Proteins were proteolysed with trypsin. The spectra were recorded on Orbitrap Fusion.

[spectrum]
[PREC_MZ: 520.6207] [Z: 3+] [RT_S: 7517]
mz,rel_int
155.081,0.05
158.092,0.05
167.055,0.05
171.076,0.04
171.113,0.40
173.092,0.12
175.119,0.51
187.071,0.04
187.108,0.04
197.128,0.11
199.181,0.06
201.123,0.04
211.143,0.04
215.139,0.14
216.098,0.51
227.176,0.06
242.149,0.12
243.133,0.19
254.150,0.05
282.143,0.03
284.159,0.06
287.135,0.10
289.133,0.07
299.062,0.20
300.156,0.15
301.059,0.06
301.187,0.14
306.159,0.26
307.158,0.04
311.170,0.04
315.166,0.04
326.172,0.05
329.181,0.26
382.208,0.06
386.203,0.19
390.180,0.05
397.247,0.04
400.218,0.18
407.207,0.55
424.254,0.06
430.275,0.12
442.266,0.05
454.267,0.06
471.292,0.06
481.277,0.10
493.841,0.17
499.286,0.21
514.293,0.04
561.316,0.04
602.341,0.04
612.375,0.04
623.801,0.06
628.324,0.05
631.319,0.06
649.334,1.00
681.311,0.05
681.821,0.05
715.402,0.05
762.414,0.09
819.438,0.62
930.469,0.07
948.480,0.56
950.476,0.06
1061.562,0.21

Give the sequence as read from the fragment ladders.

Precursor (3+) at m/z 520.6207: neutral mass 1558.840 Da.

Reading from the C-terminal end, the y series starts at water plus a proton (19.018):
y1 175.119: +156.101 = R
y2 306.159: +131.040 = M
y3 407.207: +101.048 = T
y5 649.334: +242.127 = possibly E + L/I, or K + N (order not shown)
y6 762.414: +113.080 = L/I
y7 819.438: +57.024 = G
y8 948.480: +129.042 = E
y9 1061.562: +113.082 = L/I
From the final y ion to the full peptide (MH+): 498.29 = an open gap

Reading from the N-terminal end, the b series starts at a proton (1.007):
b2 171.113: +170.106 = possibly A + V, or G + L/I (order not shown)
b4 315.166: +144.053 = possibly G + S (order not shown)
b5 386.203: +71.037 = A
b6 499.286: +113.083 = L/I
b7 612.375: +113.089 = L/I

From these steps alone: <170.106><144.053>ALLEGL<242.127>TMR. Each L may be isoleucine.

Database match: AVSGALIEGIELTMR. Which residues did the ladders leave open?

170.106 Da is AV, whose residues add up to 170.106.
144.053 Da is SG, whose residues add up to 144.053.
242.127 Da is EL, whose residues add up to 242.127.
The whole peptide comes to 1558.839 Da, against 1558.840 measured.

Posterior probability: 0.99
Fragment assignments:
158.092	y1-NH3
171.113	b2
175.119	y1
187.071	internal EG
187.108	internal VS
197.128	internal LT-H2O
199.181	internal LI-CO
215.139	internal LT
216.098	internal SGA
227.176	internal LI
242.149	internal GAL
243.133	internal IE
282.143	internal IEG-H2O
289.133	y2-NH3
300.156	internal IEG
306.159	y2
315.166	b4
329.181	internal SGAL
386.203	b5
390.180	y3-NH3
407.207	y3
471.292	a6
481.277	b6-H2O
499.286	b6
612.375	b7
631.319	y5-H2O
649.334	y5
762.414	y6
819.438	y7
930.469	y8-H2O
948.480	y8
1061.562	y9